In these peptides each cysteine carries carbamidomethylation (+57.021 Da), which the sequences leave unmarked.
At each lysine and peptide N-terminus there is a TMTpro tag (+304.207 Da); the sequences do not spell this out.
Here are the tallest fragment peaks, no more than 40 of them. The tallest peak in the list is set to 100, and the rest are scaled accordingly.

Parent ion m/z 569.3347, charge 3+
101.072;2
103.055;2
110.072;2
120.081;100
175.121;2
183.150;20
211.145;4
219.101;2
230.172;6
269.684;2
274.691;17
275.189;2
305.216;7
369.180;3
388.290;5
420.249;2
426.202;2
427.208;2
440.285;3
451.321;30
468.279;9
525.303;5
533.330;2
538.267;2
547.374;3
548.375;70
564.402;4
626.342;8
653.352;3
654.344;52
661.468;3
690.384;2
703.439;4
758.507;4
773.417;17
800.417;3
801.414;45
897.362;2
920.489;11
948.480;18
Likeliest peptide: YGEFFPLPK [99%]
Modifications: only the fixed ones | Chemical formula: C72[13C]14H126N12[15N]4O19 | Intensity explained: 86% | Cleavages seen: 7 of 8 | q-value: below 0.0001 | Source protein: Tryptophan--tRNA ligase, mitochondrial (Wars2, Q9CYK1) | Protein positions: 200-208
Labelled peaks:
101.072;2 (?)
103.055;2 (?)
110.072;2 (?)
120.081;100 (Imm-F)
175.121;2 (?)
183.150;20 (internal-PL-CO)
211.145;4 (internal-PL)
219.101;2 (?)
230.172;6 (?)
269.684;2 (?)
274.691;17 (y2^2+)
275.189;2 (?)
305.216;7 (whole tag)
369.180;3 (?)
388.290;5 (?)
420.249;2 (?)
426.202;2 (?)
427.208;2 (?)
440.285;3 (a1)
451.321;30 (y1)
468.279;9 (b1)
525.303;5 (b2)
533.330;2 (?)
538.267;2 (?)
547.374;3 (?)
548.375;70 (y2)
564.402;4 (?)
626.342;8 (?)
653.352;3 (?)
654.344;52 (b3)
661.468;3 (?)
690.384;2 (?)
703.439;4 (?)
758.507;4 (y4)
773.417;17 (a4)
800.417;3 (?)
801.414;45 (b4)
897.362;2 (?)
920.489;11 (a5)
948.480;18 (b5)

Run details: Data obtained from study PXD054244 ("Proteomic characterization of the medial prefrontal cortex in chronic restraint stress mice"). The sample comes from Mus musculus. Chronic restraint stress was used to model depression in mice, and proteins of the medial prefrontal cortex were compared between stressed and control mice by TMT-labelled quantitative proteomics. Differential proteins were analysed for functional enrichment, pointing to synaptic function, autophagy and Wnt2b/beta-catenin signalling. Sample details: material: medial prefrontal cortex. Cleaved with trypsin. Data acquired on Orbitrap Fusion Lumos.